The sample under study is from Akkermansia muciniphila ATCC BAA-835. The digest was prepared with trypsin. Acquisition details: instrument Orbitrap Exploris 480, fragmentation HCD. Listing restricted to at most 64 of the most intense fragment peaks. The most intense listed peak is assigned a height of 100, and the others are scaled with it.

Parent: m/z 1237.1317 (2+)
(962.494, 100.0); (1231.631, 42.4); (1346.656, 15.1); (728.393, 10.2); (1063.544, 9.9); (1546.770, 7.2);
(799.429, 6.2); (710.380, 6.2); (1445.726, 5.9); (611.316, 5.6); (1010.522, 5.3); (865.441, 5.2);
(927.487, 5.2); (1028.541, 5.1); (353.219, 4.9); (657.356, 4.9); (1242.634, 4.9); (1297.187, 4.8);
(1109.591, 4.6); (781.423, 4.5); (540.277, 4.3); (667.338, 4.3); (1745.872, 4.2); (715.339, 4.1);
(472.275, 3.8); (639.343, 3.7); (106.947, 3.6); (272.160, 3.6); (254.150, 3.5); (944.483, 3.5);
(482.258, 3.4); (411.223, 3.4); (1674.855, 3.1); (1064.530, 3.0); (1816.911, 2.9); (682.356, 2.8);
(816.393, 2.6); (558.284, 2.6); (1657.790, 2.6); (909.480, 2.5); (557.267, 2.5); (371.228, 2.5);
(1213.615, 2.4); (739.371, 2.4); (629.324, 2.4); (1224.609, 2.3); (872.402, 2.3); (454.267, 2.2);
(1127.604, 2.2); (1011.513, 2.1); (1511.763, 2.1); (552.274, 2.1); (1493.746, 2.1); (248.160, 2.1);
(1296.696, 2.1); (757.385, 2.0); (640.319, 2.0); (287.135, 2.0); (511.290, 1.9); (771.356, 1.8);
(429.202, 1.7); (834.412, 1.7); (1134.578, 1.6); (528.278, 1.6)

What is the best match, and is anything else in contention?
AVTVTGQAAQTVDPATPPTGQAYTK (99%)

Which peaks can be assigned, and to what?
248.160	y2
411.223	y3
482.258	y4
667.338	y6
865.441	y8
962.494	y9
1063.544	y10
1134.578	y11
1231.631	y12
1346.656	y13
1445.726	y14
1546.770	y15
1745.872	y17
1816.911	y18
272.160	b3
371.228	b4
472.275	b5
657.356	b7
728.393	b8
799.429	b9
927.487	b10
1028.541	b11
1127.604	b12
1242.634	b13
1511.763	b16
944.483	y9-H2O
1213.615	y12-H2O
1657.790	y16-NH3
254.150	b3-H2O
353.219	b4-H2O
454.267	b5-H2O
511.290	b6-H2O
639.343	b7-H2O
710.380	b8-H2O
781.423	b9-H2O
909.480	b10-H2O
1010.522	b11-H2O
1011.513	b11-NH3
1109.591	b12-H2O
1224.609	b13-H2O
1493.746	b16-H2O
287.135	internal TGQ
552.274	internal PPTGQA

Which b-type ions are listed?
b3, b4, b5, b7, b8, b9, b10, b11, b12, b13 and b16.

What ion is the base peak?
m/z 962.494 corresponds to y9, i.e. the last 9 residues (PPTGQAYTK), charge 1+.

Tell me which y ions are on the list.
y2, y3, y4, y6, y8, y9, y10, y11, y12, y13, y14, y15, y17 and y18.